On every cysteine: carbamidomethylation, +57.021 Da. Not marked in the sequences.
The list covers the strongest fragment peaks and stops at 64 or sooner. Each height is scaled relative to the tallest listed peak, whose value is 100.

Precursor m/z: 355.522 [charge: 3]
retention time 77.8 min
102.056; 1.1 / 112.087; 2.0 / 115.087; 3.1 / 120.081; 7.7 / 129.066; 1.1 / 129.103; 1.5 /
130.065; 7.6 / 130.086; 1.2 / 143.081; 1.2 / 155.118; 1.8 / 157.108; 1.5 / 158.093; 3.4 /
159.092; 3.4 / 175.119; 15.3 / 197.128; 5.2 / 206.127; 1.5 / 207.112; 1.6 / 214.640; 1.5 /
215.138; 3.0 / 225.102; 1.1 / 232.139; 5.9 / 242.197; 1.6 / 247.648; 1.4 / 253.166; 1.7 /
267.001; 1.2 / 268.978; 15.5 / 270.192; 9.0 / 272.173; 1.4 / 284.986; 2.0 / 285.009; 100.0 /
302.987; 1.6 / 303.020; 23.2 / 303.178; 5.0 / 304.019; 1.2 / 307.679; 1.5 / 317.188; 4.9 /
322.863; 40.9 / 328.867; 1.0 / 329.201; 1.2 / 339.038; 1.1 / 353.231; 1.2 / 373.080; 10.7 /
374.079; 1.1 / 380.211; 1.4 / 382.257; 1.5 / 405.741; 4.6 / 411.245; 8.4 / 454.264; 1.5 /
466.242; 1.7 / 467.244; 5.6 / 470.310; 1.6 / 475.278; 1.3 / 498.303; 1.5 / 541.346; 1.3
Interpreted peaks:
y1 +R 175.119
y3^2+ +PR 214.640
y4^2+ +W 307.679
b2 +RL 270.192
y1-18 157.108
y1-17 158.093
y3-17 411.245
y3-17^2+ 206.127
y6-98^2+ 405.741
b2-17 253.166
b3-98 353.231
a2 242.197
precursor-98^3+ 322.863
R-17 immonium 112.087
W immonium 159.092
Possible identities:
  RLT[+79.9663]WPRR | 0.99
Elemental formula: C44H74N17O12P
Calculated mass: 1063.5440 Da
Explained intensity: 29%
Backbone bonds with an ion: 4 of 6
Protein's organism: Homo sapiens
Residues the ladder does not order: R1-L2, P5-R6

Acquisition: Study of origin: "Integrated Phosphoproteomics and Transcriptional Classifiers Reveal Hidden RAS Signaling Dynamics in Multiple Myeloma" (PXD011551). The sample was obtained from Homo sapiens. Phosphoproteomics of human multiple myeloma cell lines to study RAS-related signaling. Here two lines, MM.1S and AMO-1, are profiled in three biological replicates each, label-free. The sample: health: multiple myeloma; strain: AMO-1; extract: phosphopeptide enrichment (Fe3+-IMAC). Digestion of the proteins employed trypsin. Instrument: Q Exactive Plus; fragmentation: HCD.